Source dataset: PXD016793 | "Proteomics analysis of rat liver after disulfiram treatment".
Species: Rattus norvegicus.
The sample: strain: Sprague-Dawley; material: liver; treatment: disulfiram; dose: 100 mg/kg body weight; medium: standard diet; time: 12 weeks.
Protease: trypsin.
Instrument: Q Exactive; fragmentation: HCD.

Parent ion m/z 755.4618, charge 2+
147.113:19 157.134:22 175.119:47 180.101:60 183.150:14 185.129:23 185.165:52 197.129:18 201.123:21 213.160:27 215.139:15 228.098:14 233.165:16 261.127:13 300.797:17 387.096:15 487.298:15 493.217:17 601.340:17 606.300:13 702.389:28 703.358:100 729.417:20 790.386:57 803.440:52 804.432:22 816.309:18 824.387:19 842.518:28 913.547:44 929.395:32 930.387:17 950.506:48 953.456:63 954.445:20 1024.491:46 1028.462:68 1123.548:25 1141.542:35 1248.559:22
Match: ALLNK[+57.0215]AIEAAVLAR (40%)
Labelled peaks:
175.119: y1
842.518: y8
913.547: y9
185.129: b2
157.134: a2